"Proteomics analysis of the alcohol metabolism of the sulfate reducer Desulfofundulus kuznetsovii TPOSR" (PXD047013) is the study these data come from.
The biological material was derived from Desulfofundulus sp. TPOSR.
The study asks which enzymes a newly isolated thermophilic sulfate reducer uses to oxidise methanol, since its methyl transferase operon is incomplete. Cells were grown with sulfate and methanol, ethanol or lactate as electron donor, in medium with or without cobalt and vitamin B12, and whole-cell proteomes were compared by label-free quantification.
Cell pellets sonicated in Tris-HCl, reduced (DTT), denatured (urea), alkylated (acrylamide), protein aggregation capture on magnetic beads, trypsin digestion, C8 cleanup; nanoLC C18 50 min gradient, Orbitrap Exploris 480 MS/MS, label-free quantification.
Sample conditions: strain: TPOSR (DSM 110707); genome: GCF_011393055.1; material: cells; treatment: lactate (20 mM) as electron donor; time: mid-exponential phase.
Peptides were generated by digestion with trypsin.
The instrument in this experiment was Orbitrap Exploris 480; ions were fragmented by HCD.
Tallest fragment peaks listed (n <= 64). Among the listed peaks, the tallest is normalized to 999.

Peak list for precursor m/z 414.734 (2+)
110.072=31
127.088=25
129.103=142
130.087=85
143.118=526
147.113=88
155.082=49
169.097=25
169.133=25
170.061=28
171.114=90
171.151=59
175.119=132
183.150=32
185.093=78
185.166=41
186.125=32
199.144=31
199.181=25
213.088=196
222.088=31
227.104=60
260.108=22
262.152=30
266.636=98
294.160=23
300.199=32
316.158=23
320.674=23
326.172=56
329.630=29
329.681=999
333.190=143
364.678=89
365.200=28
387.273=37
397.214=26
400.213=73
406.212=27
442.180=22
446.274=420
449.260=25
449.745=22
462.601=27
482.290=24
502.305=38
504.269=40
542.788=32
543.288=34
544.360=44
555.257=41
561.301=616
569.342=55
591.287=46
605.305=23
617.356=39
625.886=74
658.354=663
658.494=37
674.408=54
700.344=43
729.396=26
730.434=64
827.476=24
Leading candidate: GLPDLASR
Confidence in the match: 99%
Other candidates: n/a
Elemental formula: C35H61N11O12
Source protein: Cell division protein FtsA (ftsA, A0A1M6CEA1)
Fragment matches: 329.681 = y6++, 658.354 = y6+, 561.301 = y5+, 143.118 = a2+, 446.274 = y4+, 213.088 = PD internal, 333.190 = y3+, 175.119 = y1+, 171.114 = b2+, 185.093 = PD-CO internal, 326.172 = LPD internal, 543.288 = y5-H2O+, 262.152 = y2+, 320.674 = y6-H2O++